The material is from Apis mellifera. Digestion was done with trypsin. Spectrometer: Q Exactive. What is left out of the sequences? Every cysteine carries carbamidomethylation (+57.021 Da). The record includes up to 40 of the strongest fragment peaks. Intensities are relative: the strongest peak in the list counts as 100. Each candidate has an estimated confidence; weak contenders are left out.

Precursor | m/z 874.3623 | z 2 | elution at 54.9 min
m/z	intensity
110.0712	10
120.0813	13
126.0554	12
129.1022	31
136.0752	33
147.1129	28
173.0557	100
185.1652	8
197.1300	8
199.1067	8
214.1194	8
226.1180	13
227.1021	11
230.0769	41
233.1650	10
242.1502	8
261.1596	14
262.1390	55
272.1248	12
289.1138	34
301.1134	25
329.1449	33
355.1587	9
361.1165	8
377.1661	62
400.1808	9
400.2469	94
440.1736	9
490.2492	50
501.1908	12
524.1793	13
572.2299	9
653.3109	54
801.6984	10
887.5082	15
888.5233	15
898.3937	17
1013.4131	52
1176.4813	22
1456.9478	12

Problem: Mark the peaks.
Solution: y1 = 147.1129 | y2 = 262.1390 | y3 = 377.1661 | y4 = 490.2492 | y5 = 653.3109 | y7 = 898.3937 | y8 = 1013.4131 | y9 = 1176.4813 | b1 = 173.0557 | b2 = 272.1248 | b4 = 501.1908 | b5 = 572.2299 | y1-H2O = 129.1022 | internal VN = 214.1194 | internal ND = 230.0769 | internal NDA = 301.1134 | internal VND = 329.1449 | internal DNM = 361.1165 | internal VNDA = 400.1808 | internal YDNM = 524.1793 | imm(Y) = 136.0752

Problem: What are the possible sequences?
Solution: [+43.0058]-EVNDAYDNMYIDDK
Confidence in the match: highly likely
Competing matches: nothing close

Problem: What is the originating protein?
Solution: Myosin regulatory light chain 2 (LOC409881, A0A7M7GSU9), residues 179 to 192.

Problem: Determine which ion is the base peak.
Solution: That's b1 at m/z 173.0557, in other words the first residue (E), charge 1+.

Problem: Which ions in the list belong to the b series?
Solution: b1, b2, b4 and b5.

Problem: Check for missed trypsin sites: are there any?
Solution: No missed cleavages.